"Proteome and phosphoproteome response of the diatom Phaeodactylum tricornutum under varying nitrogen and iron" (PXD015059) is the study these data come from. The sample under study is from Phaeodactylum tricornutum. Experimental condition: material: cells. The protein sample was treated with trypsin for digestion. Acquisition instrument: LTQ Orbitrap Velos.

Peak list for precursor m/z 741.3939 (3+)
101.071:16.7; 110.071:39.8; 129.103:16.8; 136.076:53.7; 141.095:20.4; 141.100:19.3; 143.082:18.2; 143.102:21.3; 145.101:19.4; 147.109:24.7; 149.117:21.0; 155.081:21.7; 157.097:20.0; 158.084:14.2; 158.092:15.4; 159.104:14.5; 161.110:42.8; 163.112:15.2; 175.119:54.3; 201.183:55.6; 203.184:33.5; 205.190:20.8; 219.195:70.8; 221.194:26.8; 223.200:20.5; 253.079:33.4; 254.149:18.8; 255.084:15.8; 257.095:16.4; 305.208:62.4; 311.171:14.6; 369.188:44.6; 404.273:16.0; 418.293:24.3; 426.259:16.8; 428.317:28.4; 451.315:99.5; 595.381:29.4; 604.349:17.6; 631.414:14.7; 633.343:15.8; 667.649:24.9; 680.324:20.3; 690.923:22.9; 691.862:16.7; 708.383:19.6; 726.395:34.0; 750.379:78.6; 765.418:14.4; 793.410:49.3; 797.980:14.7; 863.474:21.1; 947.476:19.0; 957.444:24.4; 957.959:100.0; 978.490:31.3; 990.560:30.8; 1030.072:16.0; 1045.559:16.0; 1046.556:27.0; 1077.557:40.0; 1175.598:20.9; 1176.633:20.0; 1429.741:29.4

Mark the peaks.
158.092 -> y1-NH3, 175.119 -> y1, 254.149 -> int(PGV), 680.324 -> b3, 750.379 -> y6, 765.418 -> a4, 793.410 -> b4, 863.474 -> y7, 947.476 -> b6, 978.490 -> y8, 1046.556 -> b7, 1077.557 -> y9, 1176.633 -> y10, 1429.741 -> y13

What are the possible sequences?
(+304.21)-NM(+15.99)NLPGVVVDLPTFTER, confident

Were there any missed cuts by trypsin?
None.

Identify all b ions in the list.
b3, b4, b6 and b7.